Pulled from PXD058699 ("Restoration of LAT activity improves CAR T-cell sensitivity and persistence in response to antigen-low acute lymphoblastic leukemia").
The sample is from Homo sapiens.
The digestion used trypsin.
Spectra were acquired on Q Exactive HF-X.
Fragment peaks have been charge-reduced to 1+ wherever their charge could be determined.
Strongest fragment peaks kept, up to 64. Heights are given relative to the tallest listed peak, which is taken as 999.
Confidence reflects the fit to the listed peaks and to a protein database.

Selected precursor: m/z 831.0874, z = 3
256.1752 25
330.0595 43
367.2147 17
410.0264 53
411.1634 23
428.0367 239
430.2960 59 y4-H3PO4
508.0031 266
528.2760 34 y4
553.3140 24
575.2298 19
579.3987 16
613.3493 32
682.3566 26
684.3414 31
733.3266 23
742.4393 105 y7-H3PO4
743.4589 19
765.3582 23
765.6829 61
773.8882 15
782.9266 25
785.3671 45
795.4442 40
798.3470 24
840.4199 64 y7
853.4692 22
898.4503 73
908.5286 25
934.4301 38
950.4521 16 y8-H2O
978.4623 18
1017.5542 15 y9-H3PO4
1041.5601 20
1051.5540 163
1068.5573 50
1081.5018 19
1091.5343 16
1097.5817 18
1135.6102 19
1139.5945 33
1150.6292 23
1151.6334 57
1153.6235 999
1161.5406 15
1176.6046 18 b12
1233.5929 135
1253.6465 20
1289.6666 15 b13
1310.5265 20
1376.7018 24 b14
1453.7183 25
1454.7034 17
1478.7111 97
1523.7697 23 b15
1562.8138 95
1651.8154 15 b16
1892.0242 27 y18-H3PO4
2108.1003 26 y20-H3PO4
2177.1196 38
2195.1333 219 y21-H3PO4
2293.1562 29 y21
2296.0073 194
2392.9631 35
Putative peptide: VVSSEGGR[+6.0201]PSVDLSFQPSQPLS[+79.9663]K[+4.0251]
Match confidence: fairly confident
Precursor error: +0.1 ppm
Intensity explained: 17%
Backbone bonds with an ion: 7 of 22